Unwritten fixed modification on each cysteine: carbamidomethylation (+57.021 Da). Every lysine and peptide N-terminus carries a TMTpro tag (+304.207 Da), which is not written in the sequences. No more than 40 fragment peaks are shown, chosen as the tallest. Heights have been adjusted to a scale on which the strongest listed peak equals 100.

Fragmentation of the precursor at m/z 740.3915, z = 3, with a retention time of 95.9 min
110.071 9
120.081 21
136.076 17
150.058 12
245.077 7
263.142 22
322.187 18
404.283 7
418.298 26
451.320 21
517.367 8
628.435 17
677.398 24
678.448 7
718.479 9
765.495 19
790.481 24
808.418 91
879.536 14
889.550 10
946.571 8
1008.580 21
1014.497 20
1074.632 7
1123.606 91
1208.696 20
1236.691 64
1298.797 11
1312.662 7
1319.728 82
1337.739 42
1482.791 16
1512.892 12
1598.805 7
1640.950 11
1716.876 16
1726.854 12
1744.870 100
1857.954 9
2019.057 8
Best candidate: IPIHNEDITYDELVLM
Assignment confidence: near certain, 99%
Calculated monoisotopic mass: 2218.1516 Da; Precursor mass error: +0.5 ppm; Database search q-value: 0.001; Organism: Rattus norvegicus; Precursor neutral mass: 2218.153 Da; Order taken from the database: P2-I3, Y10-D11
Labelled peaks: 110.071 is immonium H, 136.076 is immonium Y, 150.058 is y1, 245.077 is internal ED, 263.142 is y2, 418.298 is b1, 628.435 is b3, 765.495 is b4, 808.418 is b11^2, 879.536 is b5, 1008.580 is b6, 1123.606 is b7, 1208.696 is a8, 1236.691 is b8, 1319.728 is b9-H2O, 1337.739 is b9, 1482.791 is b10-H2O, 1598.805 is b11-NH3, 1716.876 is a12, 1726.854 is b12-H2O, 1744.870 is b12, 1857.954 is b13

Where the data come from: Species sampled: Rattus norvegicus. Sample details: material: hippocampus; time: young adult (8 weeks old at start); tmt mix: ethanol gavage and water gavage rats; fraction: 19. Digestion enzyme: trypsin. The data come from Q Exactive HF.